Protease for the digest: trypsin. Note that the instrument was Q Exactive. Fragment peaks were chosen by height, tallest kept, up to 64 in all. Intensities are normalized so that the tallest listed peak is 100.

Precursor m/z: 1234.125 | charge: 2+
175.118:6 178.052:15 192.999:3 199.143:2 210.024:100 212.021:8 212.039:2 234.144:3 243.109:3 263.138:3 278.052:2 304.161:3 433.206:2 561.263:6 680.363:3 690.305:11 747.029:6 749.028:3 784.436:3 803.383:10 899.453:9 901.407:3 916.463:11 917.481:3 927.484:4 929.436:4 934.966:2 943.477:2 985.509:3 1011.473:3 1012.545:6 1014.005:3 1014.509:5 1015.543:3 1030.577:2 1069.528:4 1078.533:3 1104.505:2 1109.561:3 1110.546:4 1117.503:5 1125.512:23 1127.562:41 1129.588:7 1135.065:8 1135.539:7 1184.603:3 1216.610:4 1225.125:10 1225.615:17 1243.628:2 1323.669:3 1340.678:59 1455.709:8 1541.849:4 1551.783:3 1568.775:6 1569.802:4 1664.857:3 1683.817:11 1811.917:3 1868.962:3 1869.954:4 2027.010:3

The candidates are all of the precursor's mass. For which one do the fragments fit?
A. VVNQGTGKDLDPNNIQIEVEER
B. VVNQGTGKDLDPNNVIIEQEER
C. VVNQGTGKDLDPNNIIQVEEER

B
b and y ion matches: 23 for A, 29 for B and 23 for C.

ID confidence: 0.99
Assigned peaks: 175.12: y1+, 304.16: y2+, 433.21: y3+, 561.26: y4+, 690.31: y5+, 803.38: y6+, 916.46: y7+, 1015.54: y8+, 1129.59: y9+, 1243.63: y10+, 1340.68: y11+, 1455.71: y12+, 1568.78: y13+, 1683.82: y14+, 1811.92: y15+, 1868.96: y16+, 934.97: y16++, 985.51: y17++, 2027.01: y18+, 1014.01: y18++, 1135.07: y20++, 1184.60: y21++, 199.14: b2+, 784.44: b8+, 899.45: b9+, 1012.55: b10+, 1127.56: b11+, 1551.78: b15+, 1664.86: b16+, 1323.67: y11-NH3+, 1069.53: y19-NH3++, 1109.56: b11-H2O+, 1110.55: b11-NH3+, 1225.13: precursor-H2O++, 1225.62: precursor-NH3++, 243.11: internal NQ, 1014.51: y18++ isotope, 1869.95: y16+ isotope